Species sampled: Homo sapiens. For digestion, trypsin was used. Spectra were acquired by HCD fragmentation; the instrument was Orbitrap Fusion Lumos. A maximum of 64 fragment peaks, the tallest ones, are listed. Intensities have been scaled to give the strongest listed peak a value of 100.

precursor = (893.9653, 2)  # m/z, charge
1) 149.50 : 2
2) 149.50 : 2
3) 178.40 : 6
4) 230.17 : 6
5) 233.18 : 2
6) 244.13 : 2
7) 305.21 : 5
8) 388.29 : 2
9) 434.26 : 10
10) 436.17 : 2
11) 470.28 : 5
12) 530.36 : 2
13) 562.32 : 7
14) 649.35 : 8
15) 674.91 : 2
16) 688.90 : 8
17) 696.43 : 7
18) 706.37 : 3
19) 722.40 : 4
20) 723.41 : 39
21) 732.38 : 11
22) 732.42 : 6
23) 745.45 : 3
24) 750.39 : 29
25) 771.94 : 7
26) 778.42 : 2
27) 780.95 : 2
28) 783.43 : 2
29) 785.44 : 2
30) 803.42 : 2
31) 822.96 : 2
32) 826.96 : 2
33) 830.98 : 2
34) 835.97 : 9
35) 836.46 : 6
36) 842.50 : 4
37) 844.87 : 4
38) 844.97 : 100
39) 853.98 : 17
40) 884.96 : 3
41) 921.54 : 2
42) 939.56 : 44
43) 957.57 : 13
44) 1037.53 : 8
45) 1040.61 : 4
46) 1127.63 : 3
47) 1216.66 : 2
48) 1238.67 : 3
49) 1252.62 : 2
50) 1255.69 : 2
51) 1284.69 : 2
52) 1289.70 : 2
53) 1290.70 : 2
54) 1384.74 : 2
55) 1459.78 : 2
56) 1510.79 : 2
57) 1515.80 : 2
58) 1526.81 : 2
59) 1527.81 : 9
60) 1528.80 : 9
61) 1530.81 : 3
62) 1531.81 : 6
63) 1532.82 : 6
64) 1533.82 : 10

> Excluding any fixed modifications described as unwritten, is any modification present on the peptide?
The answer is yes: a TMTpro tag on the N-terminus, a TMTpro tag on K7 and phosphorylation on S8.

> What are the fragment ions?
- precursor-H3PO4++, 844.97
- y6-H3PO4, 939.56
- b8-H3PO4++, 723.41
- b4, 750.39
- b4-H2O, 732.38
- b1, 434.26
- y6, 1037.53
- b7++, 688.90
- b3, 649.35
- b9-H3PO4++, 771.94
- b2, 562.32
- whole tag, 305.21
- y6-H3PO4++, 470.28
- y5-H3PO4, 842.50
- a4, 722.40
- y7-H3PO4, 1040.61
- y4-H3PO4, 745.45
- precursor-H2O++, 884.96
- y8-H3PO4, 1127.63
- int. PK(tmtpro), 530.36
- y2, 244.13
- y9-H3PO4, 1255.69

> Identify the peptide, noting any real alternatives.
(tmtpro)-EQSTPPK(tmtpro)S(ph)PQ (prob. 0.99)

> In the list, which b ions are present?
b1, b2, b3, b4 and b7.

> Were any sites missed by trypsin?
Yes: after K7 (1 in all).

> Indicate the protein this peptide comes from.
La-related protein 4B (LARP4B, Q92615), residues 729 to 738.